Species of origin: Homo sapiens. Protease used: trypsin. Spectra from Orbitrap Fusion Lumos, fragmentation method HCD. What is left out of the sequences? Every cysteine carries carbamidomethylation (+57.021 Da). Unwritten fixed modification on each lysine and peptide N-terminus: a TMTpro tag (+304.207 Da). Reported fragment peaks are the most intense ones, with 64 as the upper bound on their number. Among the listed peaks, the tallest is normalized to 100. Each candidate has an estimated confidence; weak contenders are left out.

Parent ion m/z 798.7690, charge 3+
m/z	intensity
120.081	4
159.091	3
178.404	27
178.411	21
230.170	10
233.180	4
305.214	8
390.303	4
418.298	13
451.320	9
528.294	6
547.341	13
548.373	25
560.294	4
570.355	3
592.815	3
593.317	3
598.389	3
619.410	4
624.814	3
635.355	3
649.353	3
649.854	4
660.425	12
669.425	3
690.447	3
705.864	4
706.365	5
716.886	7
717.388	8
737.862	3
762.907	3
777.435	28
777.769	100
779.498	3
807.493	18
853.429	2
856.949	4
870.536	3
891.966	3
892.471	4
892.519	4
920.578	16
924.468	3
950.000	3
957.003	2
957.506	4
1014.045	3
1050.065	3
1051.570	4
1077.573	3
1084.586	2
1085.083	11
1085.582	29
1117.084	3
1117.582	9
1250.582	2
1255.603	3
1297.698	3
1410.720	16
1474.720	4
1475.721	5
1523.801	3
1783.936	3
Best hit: LELFLPEEYPM[Oxidation]AAPK + a sodium ion in place of a proton (+21.982 Da) (site open)
Posterior probability: 90%
From protein: Ubiquitin-conjugating enzyme E2 N (UBE2N, P61088); Species: Homo sapiens; Precursor neutral mass: 2393.285 Da
Ions assigned: {"451.320": "y1", "548.373": "y2", "619.410": "y3", "690.447": "y4", "624.814": "y8^2+", "1474.720": "y10", "737.862": "y10^2+", "418.298": "b1", "547.341": "b2", "660.425": "b3", "807.493": "b4", "920.578": "b5", "1297.698": "b8", "870.536": "y6-CH4SO", "592.815": "y8-CH4SO^2+", "1410.720": "y10-CH4SO", "705.864": "y10-CH4SO^2+", "1523.801": "y11-CH4SO", "390.303": "a1", "779.498": "a4", "777.435": "precursor-CH4SO^3+", "120.081": "imm(F)", "305.214": "intact tag", "593.317": "y8-CH4SO^2+ iso1", "706.365": "y10-CH4SO^2+ iso1", "1475.721": "y10 iso1"}